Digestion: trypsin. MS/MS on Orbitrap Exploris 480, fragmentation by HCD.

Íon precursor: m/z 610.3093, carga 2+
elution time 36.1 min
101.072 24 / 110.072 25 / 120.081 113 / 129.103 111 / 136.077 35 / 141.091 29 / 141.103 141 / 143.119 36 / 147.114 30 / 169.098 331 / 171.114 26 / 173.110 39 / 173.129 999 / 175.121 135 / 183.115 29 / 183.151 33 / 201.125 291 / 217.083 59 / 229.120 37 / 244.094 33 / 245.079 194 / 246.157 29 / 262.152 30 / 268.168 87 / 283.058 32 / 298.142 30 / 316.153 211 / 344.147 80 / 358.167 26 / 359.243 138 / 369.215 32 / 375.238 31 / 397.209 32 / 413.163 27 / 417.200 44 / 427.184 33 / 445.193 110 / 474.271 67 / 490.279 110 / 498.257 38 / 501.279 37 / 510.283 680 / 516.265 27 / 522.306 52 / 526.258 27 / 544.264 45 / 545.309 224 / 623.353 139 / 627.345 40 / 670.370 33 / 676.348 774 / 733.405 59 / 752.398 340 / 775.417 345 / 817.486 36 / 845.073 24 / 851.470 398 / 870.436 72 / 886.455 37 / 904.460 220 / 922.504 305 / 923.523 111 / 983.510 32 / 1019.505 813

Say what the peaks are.
173.129: a2
175.121: y1
183.115: b2-18
201.125: b2
217.083: internal-DE-28
229.120: internal-LD
245.079: internal-DE
246.157: y2
298.142: b3-18
316.153: b3
344.147: internal-DEV
359.243: y3
417.200: a4
427.184: b4-18
445.193: b4
474.271: y4
526.258: b5-18
544.264: b5
545.309: y5
676.348: y6
775.417: y7
886.455: y8-18
904.460: y8

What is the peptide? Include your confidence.
* SLDEVMADLAR, very strong
Further peaks fit a co-eluting peptide: SLPAVETFLSR, charge 2, m/z 610.34; its peaks: y2 262.152, b4 369.215, y3 375.238, y4 522.306, y5 623.353, y6 752.398, y7 851.470, y8 922.504